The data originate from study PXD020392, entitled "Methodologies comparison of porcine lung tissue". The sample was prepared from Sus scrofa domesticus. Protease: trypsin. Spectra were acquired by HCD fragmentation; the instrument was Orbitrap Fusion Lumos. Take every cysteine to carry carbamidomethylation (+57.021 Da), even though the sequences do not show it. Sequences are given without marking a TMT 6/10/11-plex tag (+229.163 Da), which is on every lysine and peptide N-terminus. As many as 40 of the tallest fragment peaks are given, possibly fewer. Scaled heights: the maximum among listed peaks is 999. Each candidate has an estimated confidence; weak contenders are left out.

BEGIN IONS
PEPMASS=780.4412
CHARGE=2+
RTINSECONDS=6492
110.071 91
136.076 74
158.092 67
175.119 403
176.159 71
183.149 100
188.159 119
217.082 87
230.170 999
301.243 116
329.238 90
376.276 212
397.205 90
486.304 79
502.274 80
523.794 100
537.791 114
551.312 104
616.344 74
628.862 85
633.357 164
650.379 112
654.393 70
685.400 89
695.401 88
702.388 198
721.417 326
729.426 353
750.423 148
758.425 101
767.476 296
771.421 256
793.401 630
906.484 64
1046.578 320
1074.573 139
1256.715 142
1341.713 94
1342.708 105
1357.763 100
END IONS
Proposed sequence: VNNVDLPAPITR plus a sodium ion in place of a proton (+21.982 Da), site not determined [0.90]
Neutral mass: 1558.868 Da
Fragment annotation: cleaved tag at 230.170, b5 at 793.401, y1 at 175.119, a8 at 1046.578, y7 at 767.476, b8 at 1074.573, a1 at 301.243, b1 at 329.238, y4 at 486.304, y6 at 654.393, y1-17 at 158.092, b6 at 906.484